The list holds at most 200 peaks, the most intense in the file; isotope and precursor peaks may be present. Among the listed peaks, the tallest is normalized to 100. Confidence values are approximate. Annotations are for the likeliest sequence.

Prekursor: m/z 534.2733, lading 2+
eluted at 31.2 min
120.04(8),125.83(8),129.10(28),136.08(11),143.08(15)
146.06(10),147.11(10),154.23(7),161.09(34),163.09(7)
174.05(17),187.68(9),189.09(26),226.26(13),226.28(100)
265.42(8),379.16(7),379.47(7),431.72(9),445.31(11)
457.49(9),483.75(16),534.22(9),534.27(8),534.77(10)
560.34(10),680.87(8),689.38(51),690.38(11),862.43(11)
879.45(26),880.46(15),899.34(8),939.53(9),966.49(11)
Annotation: 147.11 y1 +K, 445.31 y4 +GLK, 560.34 y5 +D, 689.38 y6 +E, 879.45 y7 +W[Trp->Kynurenin], 966.49 y8 +S, 483.75 y8^2, 189.09 b2 +TS, 379.16 b3 +W[Trp->Kynurenin], 129.10 y1-H2O, 862.43 y7-NH3, 431.72 y7-NH3^2, 161.09 a2, 534.27 p^2, 534.77 p^2 isotope, 690.38 y6 isotope, 880.46 y7 isotope
Best match: TSW[Trp->Kynurenin]EDGLKK (90%)
Modified residues: oxidation to kynurenine on W3 | Calculated monoisotopic mass: 1066.5295 Da | Error: +2.4 ppm | Explained intensity: 53% | Bond coverage: 6 of 8 | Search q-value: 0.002 | Protein: NAD(P)-binding domain-containing protein (CHLRE_02g083800v5, A0A2K3E0N9) | Location: 316-324 | Taxon: Chlamydomonas reinhardtii | Precursor neutral mass: 1066.532 Da

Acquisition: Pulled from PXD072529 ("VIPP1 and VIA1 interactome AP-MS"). Organisms in this study: Synechocystis sp. PCC 6803 and Chlamydomonas reinhardtii. Digestion of the proteins employed trypsin. Fragment ions were generated by HCD.